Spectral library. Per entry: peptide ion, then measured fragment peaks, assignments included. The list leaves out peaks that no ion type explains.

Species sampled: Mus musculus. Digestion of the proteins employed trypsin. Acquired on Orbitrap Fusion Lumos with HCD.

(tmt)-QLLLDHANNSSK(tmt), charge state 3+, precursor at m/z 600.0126
mz=209.103 intensity=26 label=internal-HA
mz=225.098 intensity=43 label=internal-DH-28
mz=229.118 intensity=12 label=internal-LD
mz=230.170 intensity=137 label=tag ion
mz=253.093 intensity=31 label=internal-DH
mz=324.130 intensity=13 label=internal-DHA
mz=330.234 intensity=27 label=a1
mz=358.229 intensity=123 label=b1
mz=376.276 intensity=95 label=y1
mz=443.318 intensity=22 label=a2
mz=463.308 intensity=132 label=y2
mz=466.282 intensity=33 label=b6-18^2+
mz=471.313 intensity=173 label=b2
mz=475.287 intensity=213 label=b6^2+
mz=485.251 intensity=24 label=y7-17^2+
mz=493.765 intensity=32 label=y7^2+
mz=510.806 intensity=59 label=b7^2+
mz=532.329 intensity=12 label=y3-18
mz=550.340 intensity=159 label=y3
mz=556.402 intensity=19 label=a3
mz=567.827 intensity=41 label=b8^2+
mz=584.397 intensity=270 label=b3
mz=594.010 intensity=11 label=prec-18^3+
mz=594.337 intensity=67 label=prec-17^3+
mz=624.849 intensity=14 label=b9^2+
mz=647.356 intensity=30 label=y4-17
mz=664.383 intensity=143 label=y4
mz=697.481 intensity=144 label=b4
mz=760.412 intensity=15 label=y5-18
mz=761.399 intensity=85 label=y5-17
mz=778.425 intensity=278 label=y5
mz=812.507 intensity=999 label=b5
mz=832.436 intensity=65 label=y6-17
mz=849.462 intensity=170 label=y6
mz=921.571 intensity=21 label=a6
mz=949.566 intensity=34 label=b6
mz=969.493 intensity=11 label=y7-17
mz=986.521 intensity=25 label=y7
mz=1084.520 intensity=13 label=y8-17
mz=1101.547 intensity=12 label=y8
mz=1214.631 intensity=12 label=y9
Certainty: 0.99